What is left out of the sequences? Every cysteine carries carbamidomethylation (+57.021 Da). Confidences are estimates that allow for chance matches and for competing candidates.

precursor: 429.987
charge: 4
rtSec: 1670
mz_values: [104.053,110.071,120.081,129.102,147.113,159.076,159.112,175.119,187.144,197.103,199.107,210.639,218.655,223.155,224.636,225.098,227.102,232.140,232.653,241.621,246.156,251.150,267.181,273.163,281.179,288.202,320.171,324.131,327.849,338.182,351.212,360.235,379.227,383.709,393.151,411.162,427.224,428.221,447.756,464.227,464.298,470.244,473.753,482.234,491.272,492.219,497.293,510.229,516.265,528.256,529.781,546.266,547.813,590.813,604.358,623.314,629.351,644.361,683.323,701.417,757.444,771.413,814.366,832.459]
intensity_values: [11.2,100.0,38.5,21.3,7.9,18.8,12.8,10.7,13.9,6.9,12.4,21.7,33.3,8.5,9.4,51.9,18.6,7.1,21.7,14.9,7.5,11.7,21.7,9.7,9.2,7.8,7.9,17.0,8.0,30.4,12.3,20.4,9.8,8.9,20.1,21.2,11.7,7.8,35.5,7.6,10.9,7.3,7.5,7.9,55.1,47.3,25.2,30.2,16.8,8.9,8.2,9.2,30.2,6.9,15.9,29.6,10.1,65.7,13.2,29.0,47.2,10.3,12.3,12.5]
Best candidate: DAHSVLLSHIFHGRK (confidence 99%)
Chemical formula: C77H121N25O20
Monoisotopic mass: 1715.9220 Da
Intensity explained: 63%
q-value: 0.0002
Protein match: GDH/6PGL endoplasmic bifunctional protein (H6PD, O95479)
Position in protein: 456-470
Taxon: Homo sapiens
Residues the ladder does not order: D1-H3, G13-R14
Labelled peaks:
m/z 110.071: immonium H
m/z 120.081: immonium F
m/z 129.102: y1-H2O
m/z 147.113: y1
m/z 159.076: a2
m/z 197.103: internal-HS-CO
m/z 223.155: internal-HI-CO
m/z 225.098: internal-HS
m/z 251.150: internal-HI
m/z 320.171: internal-LSH-H2O
m/z 324.131: b3
m/z 327.849: y8+++
m/z 338.182: internal-LSH
m/z 360.235: y3
m/z 379.227: y6++
m/z 393.151: b4-H2O
m/z 411.162: b4
m/z 447.756: y7++
m/z 482.234: a5
m/z 491.272: y8++
m/z 492.219: b5-H2O
m/z 497.293: y4
m/z 510.229: b5
m/z 547.813: y9++
m/z 604.358: y10++
m/z 623.314: b6
m/z 644.361: y5
m/z 757.444: y6

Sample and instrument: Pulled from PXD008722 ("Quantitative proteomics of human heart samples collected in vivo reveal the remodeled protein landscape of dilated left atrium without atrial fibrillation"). The sample under study is from Homo sapiens. Conditions of this sample: material: right atrium biopsy; clinical group: mitral valve regurgitation; fraction: 6. Protease: trypsin. Mass spectrometer Q Exactive, fragmentation HCD.